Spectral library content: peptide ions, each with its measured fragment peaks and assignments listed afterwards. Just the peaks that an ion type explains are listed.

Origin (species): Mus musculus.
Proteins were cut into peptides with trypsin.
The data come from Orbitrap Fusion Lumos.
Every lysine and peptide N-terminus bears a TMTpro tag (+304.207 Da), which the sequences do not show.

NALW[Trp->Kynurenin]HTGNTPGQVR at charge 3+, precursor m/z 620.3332
110.07 (999) "immonium H"
158.09 (81) "y1-NH3"
175.12 (358) "y1"
239.11 (88) "HT internal"
283.14 (84) "PGQ internal"
305.21 (183) "tag ion"
328.14 (71) "W[Trp->Kynurenin]H internal"
382.21 (60) "PGQV internal"
419.26 (310) "b1"
459.27 (40) "y4"
462.30 (113) "a2"
490.30 (871) "b2"
539.29 (199) "y5-NH3"
556.32 (445) "y5"
575.38 (72) "a3"
603.38 (519) "b3"
643.34 (46) "b9-H2O 2+"
657.37 (85) "y6"
676.35 (42) "y12-H2O 2+"
754.39 (55) "y7-NH3"
771.41 (163) "y7"
784.41 (69) "b12-H2O 2+"
793.45 (470) "b4"
810.42 (49) "y8-H2O"
828.43 (703) "y8"
911.46 (71) "y9-H2O"
912.50 (89) "b5-H2O"
929.48 (772) "y9"
930.51 (73) "b5"
1048.53 (73) "y10-H2O"
1066.54 (271) "y10"
1256.62 (43) "y11"
Match confidence: very likely